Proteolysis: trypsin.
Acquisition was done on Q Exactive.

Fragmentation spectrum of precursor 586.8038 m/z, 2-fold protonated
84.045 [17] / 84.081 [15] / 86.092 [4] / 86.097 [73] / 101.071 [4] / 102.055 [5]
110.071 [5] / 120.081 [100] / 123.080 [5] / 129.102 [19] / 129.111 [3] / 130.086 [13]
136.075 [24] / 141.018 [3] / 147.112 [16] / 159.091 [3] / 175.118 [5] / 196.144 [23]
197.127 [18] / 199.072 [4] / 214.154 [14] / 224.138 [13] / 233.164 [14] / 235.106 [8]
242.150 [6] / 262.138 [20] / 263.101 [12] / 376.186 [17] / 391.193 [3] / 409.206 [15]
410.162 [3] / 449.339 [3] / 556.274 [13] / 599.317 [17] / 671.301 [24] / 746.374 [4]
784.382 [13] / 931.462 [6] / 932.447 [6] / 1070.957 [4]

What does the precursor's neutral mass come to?
A neutral mass of 1171.593 Da follows from (m/z − 1.00728) × 2.

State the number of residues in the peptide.
It has 9 residues.

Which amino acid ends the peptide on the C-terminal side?
K = lysine.

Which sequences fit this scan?
QLFIDFFDK (0.99)

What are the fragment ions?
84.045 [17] Imm-Q-NH3 / 84.081 [15] Imm-K-NH3 / 86.092 [4] unassigned / 86.097 [73] Imm-L/I / 101.071 [4] a1 / 102.055 [5] unassigned
110.071 [5] unassigned / 120.081 [100] Imm-F / 123.080 [5] unassigned / 129.102 [19] y1-H2O / 129.111 [3] unassigned / 130.086 [13] y1-NH3
136.075 [24] unassigned / 141.018 [3] unassigned / 147.112 [16] y1 / 159.091 [3] unassigned / 175.118 [5] unassigned / 196.144 [23] unassigned
197.127 [18] unassigned / 199.072 [4] unassigned / 214.154 [14] a2 / 224.138 [13] b2-H2O / 233.164 [14] unassigned / 235.106 [8] int. DF-CO
242.150 [6] b2 / 262.138 [20] y2 / 263.101 [12] int. DF / 376.186 [17] int. FID / 391.193 [3] y3-H2O / 409.206 [15] y3
410.162 [3] unassigned / 449.339 [3] unassigned / 556.274 [13] y4 / 599.317 [17] b5-H2O / 671.301 [24] y5 / 746.374 [4] unassigned
784.382 [13] y6 / 931.462 [6] unassigned / 932.447 [6] unassigned / 1070.957 [4] unassigned

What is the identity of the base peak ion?
The peak at m/z 120.081 is Imm-F: the immonium ion of phenylalanine.

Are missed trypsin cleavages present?
It has none.

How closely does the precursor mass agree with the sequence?
Calculation gives m/z 586.8030, hence an error of +1.4 ppm.

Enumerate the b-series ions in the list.
b2.